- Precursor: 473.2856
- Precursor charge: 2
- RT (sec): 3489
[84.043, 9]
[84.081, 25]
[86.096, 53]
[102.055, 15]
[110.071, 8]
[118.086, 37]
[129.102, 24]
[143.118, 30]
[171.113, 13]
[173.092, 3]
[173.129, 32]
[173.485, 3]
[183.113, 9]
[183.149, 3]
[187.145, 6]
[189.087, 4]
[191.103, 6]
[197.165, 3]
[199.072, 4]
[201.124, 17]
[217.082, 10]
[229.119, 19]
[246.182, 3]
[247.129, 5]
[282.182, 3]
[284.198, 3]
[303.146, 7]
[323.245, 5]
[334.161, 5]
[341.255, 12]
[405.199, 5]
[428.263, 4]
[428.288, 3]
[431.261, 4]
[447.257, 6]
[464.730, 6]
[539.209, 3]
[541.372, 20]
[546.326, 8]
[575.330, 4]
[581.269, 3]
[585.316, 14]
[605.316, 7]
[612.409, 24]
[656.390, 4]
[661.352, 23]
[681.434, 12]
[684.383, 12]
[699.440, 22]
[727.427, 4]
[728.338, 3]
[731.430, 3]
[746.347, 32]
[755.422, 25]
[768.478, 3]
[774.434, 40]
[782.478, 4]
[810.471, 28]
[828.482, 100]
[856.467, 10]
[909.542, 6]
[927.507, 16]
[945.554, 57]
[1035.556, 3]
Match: KLVSLASEV
Reliability: 99%
Could also be: nothing close
Modifications: none; Mass error: +2.5 ppm; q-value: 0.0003; Organism: Homo sapiens; Neutral mass: 944.557 Da
Fragment annotation: 84.043 (immonium E-H2O), 84.081 (immonium K-NH3), 86.096 (immonium L/I), 102.055 (immonium E), 118.086 (y1), 229.119 (y2-H2O), 247.129 (y2), 323.245 (b3-H2O), 334.161 (y3), 341.255 (b3), 405.199 (y4), 428.288 (b4), 541.372 (b5), 605.316 (y6), 612.409 (b6), 681.434 (b7-H2O), 699.440 (b7), 810.471 (b8-H2O), 828.482 (b8)

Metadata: Organism(s): Homo sapiens. Recorded for this sample: run type: fraction series; strain: SK-N-MC expressing HLA-A*02:01; material: cells; health: Ewing sarcoma; treatment: untreated; extract: HLA class I peptides (bb7.2 immunoprecipitation); fraction: 10. Proteolytic digestion was not part of the sample preparation. Spectrometer: Orbitrap Fusion.